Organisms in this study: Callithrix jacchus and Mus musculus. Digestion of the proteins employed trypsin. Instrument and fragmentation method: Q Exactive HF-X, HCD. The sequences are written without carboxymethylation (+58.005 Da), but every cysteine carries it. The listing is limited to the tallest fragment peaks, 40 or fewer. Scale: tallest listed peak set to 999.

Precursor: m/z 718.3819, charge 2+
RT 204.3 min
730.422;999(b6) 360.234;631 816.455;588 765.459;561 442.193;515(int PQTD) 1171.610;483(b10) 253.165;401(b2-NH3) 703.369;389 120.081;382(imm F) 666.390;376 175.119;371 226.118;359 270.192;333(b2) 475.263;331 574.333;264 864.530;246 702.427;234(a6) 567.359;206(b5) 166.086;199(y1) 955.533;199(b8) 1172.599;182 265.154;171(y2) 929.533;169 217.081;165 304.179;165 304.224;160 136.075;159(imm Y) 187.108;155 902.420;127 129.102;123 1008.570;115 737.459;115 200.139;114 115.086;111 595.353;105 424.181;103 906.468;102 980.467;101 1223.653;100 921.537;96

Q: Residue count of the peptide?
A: Residue count: 12.

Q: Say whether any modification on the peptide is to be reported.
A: Modifications to report: none.

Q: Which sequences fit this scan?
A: LRPLSYPQTDVF - very strong, 99%

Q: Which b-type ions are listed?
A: b2, b5, b6, b8 and b10.

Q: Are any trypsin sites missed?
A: None present.

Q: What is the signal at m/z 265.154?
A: It is y2 at m/z 265.154: the last 2 residues (VF), charge 1+.

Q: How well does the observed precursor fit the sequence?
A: A theoretical m/z of 718.3826 puts the error at -1.0 ppm.